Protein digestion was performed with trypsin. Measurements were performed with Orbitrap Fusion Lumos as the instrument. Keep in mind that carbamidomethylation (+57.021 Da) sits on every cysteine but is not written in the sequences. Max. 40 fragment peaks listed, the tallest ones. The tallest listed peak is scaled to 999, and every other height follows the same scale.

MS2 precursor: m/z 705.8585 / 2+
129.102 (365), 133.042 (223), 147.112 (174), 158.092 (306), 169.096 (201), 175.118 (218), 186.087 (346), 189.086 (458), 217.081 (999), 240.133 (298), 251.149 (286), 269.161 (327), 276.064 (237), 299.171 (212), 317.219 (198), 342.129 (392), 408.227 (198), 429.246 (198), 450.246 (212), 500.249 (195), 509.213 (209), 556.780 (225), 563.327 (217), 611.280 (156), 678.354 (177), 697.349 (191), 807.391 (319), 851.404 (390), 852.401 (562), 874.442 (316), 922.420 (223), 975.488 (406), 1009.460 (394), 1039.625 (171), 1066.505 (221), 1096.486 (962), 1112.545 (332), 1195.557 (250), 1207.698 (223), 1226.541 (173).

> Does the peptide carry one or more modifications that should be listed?
No, none to report.

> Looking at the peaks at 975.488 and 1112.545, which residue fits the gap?
gap=137.057; residue=histidine (H); residue mass=137.059

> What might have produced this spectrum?
NAIHTFVQSGSHL
Certainty: almost certain

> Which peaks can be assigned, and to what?
a2 158.09
b2 186.09
y2-18 251.15
y2 269.16
b3 299.17
y5 500.25
y10^2 556.78
y6-17 611.28
precursor-17^2 697.35
y8 874.44
y9 975.49
y10 1112.55